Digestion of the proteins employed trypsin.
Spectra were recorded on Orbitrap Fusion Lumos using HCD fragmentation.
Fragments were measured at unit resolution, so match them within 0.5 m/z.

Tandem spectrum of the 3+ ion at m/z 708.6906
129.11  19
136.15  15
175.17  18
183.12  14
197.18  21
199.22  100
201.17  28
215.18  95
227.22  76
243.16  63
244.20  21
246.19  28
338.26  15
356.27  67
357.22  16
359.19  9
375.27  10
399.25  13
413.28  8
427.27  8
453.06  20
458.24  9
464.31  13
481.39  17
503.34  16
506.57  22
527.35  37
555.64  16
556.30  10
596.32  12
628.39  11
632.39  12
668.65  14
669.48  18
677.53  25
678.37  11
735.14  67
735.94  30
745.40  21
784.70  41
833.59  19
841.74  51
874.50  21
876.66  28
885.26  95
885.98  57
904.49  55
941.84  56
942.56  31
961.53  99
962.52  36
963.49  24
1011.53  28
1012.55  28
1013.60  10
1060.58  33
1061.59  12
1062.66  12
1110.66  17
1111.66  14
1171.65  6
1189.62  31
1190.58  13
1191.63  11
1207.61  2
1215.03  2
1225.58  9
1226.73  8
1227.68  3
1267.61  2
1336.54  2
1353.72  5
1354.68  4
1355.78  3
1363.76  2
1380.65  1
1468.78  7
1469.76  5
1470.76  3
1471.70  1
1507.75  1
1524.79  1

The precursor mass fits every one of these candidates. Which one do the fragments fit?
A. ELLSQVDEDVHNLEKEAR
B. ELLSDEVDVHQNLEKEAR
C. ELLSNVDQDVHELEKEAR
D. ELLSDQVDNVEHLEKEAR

C, sequence ELLSNVDQDVHELEKEAR.

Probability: 99%
Interpreted peaks:
ion	m/z
y1	175.17
a2	215.18
b2	243.16
y2	246.19
b3-H2O	338.26
b3	356.27
b3 isotope	357.22
y3	375.27
y4	503.34
y8++	506.57
a6 or y16+++	628.39
y5	632.39
y11++	677.53
y12++	735.14
y6	745.40
y13++	784.70
y14++	841.74
y7	874.50
y15++	885.26
y16++	941.84
y8	1011.53
y9	1110.66
y9 isotope	1111.66
y10-H2O	1207.61
y10	1225.58
y11-NH3	1336.54
y11	1353.72
y11 isotope	1354.68
y12	1468.78
y12 isotope	1469.76